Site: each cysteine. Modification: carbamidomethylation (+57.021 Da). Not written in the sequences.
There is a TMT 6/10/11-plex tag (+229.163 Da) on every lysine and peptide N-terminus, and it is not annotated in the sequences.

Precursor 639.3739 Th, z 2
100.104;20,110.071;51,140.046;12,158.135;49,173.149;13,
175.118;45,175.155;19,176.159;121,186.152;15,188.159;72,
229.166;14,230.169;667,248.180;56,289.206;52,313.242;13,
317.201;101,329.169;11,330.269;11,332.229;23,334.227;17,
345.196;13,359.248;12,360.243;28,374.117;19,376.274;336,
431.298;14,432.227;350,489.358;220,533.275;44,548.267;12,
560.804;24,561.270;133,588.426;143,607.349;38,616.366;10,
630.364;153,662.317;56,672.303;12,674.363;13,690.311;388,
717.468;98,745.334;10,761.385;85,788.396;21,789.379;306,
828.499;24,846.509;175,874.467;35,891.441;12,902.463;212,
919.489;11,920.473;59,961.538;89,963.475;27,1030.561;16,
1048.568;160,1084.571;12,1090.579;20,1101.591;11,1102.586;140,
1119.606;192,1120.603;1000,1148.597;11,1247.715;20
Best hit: SDEEVLK [very high]
Modifications: only the fixed ones
Formula: C50[13C]8H98N10[15N]2O19
Mass error: +4.1 ppm
Bond coverage: 6 of 6
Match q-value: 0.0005
Protein: Tyrosine-protein kinase receptor (NEMVEDRAFT_v1g229403, A7S4Y9)
Location: 219-225
Species: Nematostella vectensis
Order taken from the database: none
Marked peaks: 230.169 intact tag, 690.311 b4, 432.227 b2, 376.274 y1, 789.379 b5, 489.358 y2, 902.463 b6, 846.509 y5, 630.364 parent-H2O²⁺, 588.426 y3, 561.270 b3, 317.201 b1, 717.468 y4, 961.538 y6, 761.385 a5, 662.317 a4, 289.206 a1, 533.275 a3, 874.467 a6, 828.499 y5-H2O, 374.117 int DEE, 672.303 b4-H2O, 359.248 y1-NH3

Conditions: Origin (species): Nematostella vectensis. Sample conditions: material: decellularized mesoglea (extracellular matrix). Cleaved with trypsin. Acquisition instrument: Q Exactive.